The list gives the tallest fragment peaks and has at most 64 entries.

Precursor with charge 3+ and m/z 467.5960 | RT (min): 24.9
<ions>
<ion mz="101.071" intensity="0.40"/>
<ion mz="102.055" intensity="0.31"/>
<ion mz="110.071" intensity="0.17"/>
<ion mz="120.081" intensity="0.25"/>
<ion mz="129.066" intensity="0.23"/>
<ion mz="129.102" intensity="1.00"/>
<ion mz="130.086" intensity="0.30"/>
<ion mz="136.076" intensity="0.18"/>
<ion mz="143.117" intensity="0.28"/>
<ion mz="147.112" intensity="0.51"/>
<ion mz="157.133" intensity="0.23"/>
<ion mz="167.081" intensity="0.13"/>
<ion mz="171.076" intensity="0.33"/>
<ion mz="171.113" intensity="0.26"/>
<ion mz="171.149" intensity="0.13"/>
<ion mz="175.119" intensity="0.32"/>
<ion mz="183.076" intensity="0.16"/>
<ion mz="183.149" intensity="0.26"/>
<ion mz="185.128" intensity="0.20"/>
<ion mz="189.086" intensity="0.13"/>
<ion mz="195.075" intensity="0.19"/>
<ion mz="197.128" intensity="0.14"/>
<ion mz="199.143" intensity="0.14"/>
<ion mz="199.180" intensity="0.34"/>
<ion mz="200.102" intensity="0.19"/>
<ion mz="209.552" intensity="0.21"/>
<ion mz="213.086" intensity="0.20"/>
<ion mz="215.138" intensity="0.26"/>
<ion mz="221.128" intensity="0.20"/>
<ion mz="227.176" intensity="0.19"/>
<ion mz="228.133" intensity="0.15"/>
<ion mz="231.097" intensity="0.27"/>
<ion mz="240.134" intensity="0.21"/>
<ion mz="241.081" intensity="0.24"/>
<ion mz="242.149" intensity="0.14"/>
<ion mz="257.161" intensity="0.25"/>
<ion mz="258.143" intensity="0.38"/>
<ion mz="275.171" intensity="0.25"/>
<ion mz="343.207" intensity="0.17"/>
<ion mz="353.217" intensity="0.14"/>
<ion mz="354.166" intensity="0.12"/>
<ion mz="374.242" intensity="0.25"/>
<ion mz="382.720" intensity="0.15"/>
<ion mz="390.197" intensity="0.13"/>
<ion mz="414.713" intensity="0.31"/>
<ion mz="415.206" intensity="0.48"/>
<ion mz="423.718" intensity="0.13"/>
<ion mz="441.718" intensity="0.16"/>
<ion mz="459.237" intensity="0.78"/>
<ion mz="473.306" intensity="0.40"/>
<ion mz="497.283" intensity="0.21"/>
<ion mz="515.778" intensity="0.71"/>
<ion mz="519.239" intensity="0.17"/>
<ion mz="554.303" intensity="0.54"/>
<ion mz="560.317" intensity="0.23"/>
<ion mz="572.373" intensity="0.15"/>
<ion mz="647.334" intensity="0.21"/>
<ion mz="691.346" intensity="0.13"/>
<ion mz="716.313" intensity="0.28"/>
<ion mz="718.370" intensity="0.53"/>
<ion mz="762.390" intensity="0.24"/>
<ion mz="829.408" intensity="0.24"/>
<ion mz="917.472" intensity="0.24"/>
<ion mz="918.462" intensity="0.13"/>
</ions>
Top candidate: TDQKENIVVVQK
Probability: 99%
PTMs: none; Theoretical neutral mass: 1399.7671 Da; Explained intensity: 31%; Cleavages seen: 6 of 11; Order taken from the database: T1-N6
Interpreted peaks: 147.11 y1, 275.17 y2, 374.24 y3, 473.31 y4, 572.37 y5, 716.31 b6, 829.41 b7, 415.21 b7²⁺, 129.10 y1-H2O, 130.09 y1-NH3, 257.16 y2-H2O, 258.14 y2-NH3, 189.09 a2, 101.07 Q immonium, 102.06 E immonium
Further peaks fit a co-eluting peptide: EEILAQAKENEK, 3+, precursor 467.91. Ions: 390.20 y3, 519.24 y4, 647.33 y5, 718.37 y6, 917.47 y8

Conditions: The protease used was trypsin. MS used: Q Exactive HF.